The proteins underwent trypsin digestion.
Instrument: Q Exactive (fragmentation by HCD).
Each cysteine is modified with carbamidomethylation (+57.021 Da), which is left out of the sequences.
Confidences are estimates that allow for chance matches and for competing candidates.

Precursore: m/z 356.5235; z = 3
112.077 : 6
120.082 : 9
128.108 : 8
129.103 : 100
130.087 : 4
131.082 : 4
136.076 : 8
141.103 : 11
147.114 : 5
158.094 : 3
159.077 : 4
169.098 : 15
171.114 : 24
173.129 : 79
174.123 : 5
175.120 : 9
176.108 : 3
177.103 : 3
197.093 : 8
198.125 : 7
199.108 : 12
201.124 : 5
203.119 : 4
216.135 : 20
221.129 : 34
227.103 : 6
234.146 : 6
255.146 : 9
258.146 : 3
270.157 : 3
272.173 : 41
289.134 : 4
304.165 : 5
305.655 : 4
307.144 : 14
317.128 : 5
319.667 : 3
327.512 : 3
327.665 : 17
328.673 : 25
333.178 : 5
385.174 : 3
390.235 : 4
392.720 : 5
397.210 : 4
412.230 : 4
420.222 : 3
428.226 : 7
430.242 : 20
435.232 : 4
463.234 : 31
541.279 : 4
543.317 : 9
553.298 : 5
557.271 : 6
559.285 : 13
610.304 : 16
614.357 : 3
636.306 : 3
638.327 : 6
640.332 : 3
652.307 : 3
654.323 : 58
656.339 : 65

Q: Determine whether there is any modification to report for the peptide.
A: The answer is no.

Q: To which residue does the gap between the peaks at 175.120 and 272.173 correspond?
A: The peaks are 97.053 apart, matching proline (P) with residue mass 97.053.

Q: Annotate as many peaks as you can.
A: {"y1": 175.120, "y2": 272.173, "y4": 430.242, "y5": 559.285, "y6": 656.339, "y6^2+": 328.673, "y8^2+": 435.232, "b2": 199.108, "b4": 412.230, "b5^2+": 255.146, "b6": 638.327, "b6^2+": 319.667, "y1-17": 158.094, "y5-18": 541.279, "a2": 171.114, "internal GPET": 385.174}

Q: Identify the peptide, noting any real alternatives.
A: TPRGPETGPR
Match probability: 0.90

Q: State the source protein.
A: Isoform 7 of Septin-4 (SEPTIN4, O43236-7), residues 84 to 93; number of other genes with the same peptide: 1.

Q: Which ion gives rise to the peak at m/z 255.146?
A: The peak at m/z 255.146 is the ion b5^2+, which here means the first 5 residues (TPRGP), charge 2+.

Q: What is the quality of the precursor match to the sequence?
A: Referenced to the computed m/z of 356.5246, the error is -3.1 ppm.

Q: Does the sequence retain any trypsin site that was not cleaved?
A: 1, C-terminal to R3.